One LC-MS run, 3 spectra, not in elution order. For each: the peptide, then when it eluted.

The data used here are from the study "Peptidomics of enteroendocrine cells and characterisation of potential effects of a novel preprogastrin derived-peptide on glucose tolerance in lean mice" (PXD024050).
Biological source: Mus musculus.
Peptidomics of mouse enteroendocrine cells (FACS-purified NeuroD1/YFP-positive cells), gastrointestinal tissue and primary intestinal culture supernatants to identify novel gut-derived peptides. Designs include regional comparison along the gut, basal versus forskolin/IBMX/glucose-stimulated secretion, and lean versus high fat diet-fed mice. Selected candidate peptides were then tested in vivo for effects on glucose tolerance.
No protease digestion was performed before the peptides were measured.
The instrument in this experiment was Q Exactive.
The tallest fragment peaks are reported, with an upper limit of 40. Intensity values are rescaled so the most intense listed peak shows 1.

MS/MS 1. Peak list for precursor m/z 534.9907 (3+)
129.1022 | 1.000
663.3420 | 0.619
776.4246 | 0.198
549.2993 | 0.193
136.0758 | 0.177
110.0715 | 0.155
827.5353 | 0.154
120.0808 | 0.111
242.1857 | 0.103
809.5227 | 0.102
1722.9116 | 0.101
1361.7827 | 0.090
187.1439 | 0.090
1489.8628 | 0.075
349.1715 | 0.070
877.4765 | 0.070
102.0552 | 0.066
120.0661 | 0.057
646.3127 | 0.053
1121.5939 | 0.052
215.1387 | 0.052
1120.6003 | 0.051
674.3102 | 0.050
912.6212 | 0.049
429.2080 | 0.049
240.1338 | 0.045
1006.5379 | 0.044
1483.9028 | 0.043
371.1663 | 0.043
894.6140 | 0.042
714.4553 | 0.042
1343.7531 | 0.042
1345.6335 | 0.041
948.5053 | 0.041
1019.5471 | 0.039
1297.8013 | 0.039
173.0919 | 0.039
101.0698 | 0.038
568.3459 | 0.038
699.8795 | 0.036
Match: IKLKTAATLNSRVST
P(correct): 99%
Ions assigned:
663.34 → y6
776.42 → y7
549.30 → y5
827.54 → b8
242.19 → b2
809.52 → b8-H2O
1361.78 → y13
187.14 → TL-CO internal
1489.86 → y14
877.48 → y8
102.06 → y1-H2O
120.07 → y1
646.31 → y6-NH3
1121.59 → y11 isotope
215.14 → TL internal
1120.60 → y11
1483.90 → b14
1343.75 → y13-H2O
948.51 → y9
1019.55 → y10
1297.80 → b12
173.09 → TA internal
Eluted at 33.9 min

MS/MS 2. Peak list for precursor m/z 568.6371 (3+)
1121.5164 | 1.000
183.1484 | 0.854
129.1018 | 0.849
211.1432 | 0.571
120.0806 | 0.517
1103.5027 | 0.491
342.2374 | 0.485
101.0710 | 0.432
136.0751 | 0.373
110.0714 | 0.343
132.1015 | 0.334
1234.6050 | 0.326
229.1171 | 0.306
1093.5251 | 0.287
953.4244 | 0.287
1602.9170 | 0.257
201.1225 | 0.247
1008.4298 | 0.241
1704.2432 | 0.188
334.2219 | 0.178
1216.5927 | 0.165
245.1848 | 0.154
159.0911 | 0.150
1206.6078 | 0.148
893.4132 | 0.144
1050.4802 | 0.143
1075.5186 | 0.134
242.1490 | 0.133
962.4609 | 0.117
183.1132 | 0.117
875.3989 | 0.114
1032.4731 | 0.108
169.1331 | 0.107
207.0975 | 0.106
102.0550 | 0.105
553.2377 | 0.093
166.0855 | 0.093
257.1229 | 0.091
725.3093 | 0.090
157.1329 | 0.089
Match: IDTATAQHDPALQPLL
P(correct): 99%
Ions assigned:
1121.52 → b11
183.15 → PL-CO internal
211.14 → PL internal
1103.50 → b11-H2O
342.24 → y3
101.07 → imm(Q)
110.07 → imm(H)
132.10 → y1
1234.61 → b12
229.12 → b2
1093.53 → a11
953.42 → b9
201.12 → a2
1216.59 → b12-H2O
245.18 → y2
1206.61 → a12
1050.48 → b10
242.15 → LQ internal
1032.47 → b10-H2O
Eluted at 56.8 min

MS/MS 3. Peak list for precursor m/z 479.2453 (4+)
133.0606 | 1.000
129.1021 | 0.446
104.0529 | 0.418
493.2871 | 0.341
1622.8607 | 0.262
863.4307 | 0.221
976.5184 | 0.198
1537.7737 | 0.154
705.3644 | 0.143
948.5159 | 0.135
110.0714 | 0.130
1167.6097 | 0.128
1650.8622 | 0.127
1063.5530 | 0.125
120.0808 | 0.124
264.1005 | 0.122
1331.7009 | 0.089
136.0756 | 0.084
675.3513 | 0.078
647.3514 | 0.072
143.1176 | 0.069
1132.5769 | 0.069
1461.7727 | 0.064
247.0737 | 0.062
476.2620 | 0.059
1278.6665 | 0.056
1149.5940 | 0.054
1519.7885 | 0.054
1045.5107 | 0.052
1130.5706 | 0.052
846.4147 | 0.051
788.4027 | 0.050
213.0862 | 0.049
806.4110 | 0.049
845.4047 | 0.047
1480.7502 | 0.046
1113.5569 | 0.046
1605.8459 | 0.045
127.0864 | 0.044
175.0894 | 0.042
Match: KQVHPDTGISSKAMGIMN
P(correct): 99%
Ions assigned:
133.06 → y1
104.05 → imm(M)
493.29 → b4
1622.86 → a16
863.43 → b8
976.52 → b9
1537.77 → b15
705.36 → b6
110.07 → imm(H)
1650.86 → b16
1063.55 → b10
120.08 → b2-H2O(2+)
264.10 → y2
1331.70 → b13-H2O
675.35 → b13(2+)
1132.58 → b11-H2O
247.07 → y2-NH3
476.26 → b4-NH3
1278.67 → b12
846.41 → b8-NH3
788.40 → b7-H2O
213.09 → PD internal
806.41 → b7
1480.75 → b14
Eluted at 38.7 min